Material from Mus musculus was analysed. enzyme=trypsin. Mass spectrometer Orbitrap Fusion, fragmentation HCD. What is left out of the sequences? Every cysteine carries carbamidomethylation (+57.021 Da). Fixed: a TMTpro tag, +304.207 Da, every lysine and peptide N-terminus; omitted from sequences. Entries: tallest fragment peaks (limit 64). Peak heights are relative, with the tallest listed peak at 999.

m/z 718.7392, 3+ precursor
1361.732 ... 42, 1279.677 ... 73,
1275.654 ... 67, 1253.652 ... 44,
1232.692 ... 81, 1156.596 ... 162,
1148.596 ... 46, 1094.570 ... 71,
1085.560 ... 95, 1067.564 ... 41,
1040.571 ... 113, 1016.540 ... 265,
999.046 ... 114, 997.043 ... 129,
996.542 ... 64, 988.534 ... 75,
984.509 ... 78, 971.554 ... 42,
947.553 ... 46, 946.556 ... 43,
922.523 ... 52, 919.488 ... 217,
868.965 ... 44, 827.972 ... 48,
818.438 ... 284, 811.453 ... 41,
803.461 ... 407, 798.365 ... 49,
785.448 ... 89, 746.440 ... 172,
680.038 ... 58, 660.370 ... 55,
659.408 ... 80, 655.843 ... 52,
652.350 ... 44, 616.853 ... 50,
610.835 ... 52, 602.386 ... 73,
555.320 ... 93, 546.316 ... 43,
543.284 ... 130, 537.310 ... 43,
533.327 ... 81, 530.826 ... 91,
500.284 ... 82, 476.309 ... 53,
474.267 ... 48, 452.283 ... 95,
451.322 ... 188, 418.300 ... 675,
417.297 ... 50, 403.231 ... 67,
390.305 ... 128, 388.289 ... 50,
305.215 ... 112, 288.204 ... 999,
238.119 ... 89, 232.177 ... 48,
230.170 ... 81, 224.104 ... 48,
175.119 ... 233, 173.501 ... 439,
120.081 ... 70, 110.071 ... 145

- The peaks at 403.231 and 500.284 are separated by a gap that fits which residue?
  Subtraction gives 97.053, which matches the residue mass of proline (P) (97.053).

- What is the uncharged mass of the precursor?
  Computed: 2153.196 Da. Method: (m/z − 1.00728) × 3.

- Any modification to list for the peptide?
  Nope.

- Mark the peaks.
  120.081	imm(F)
175.119	y1
305.215	tag ion
390.305	a1
403.231	y3
418.300	b1
500.284	y4
530.826	y6^2
533.327	b2
616.853	y8^2
811.453	y11^2
827.972	b9^2
868.965	y12^2
922.523	b5
1094.570	b7
1232.692	y8
1361.732	y9

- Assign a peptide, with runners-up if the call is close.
  1. LDFLEGDQKPVER | 99%

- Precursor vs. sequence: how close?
  Taking 718.7399 as the calculated m/z, the error equals -0.9 ppm.

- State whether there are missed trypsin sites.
  None were missed.

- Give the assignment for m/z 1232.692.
  m/z 1232.692 corresponds to y8, i.e. the last 8 residues (GDQKPVER), charge 1+.

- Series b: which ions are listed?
  b1, b2, b5, b7 and b9.